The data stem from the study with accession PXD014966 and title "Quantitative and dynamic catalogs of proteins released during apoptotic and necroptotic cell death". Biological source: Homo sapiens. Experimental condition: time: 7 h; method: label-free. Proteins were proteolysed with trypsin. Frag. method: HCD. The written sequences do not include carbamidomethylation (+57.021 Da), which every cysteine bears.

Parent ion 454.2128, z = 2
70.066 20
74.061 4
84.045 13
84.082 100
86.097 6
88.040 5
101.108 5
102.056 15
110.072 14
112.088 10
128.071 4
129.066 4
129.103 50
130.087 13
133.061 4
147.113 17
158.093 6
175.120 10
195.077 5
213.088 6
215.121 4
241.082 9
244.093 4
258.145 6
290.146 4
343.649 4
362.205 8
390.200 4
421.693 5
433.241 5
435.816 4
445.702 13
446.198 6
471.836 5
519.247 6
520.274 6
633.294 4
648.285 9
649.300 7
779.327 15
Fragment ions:
- y1, 147.113
- y3, 390.200
- y4, 519.247
- y5, 648.285
- y6, 779.327
- y1-H2O, 129.103
- y1-NH3, 130.087
- y2-H2O, 258.145
- a1, 101.108
- prec-NH3²⁺, 445.702
- immonium E-H2O, 84.045
- immonium K-NH3, 84.082
- immonium E, 102.056
Top hit: KMEENEK (99%)
PTMs: none; Elemental formula: C36H62N10O15S; Calculated mass: 906.4117 Da; Precursor error: -0.7 ppm; Matched intensity: 61%; Bonds covered: 5 of 6; From protein: Kinesin-1 heavy chain (KIF5B, P33176); Location: 621-627; Observed mass: 906.411 Da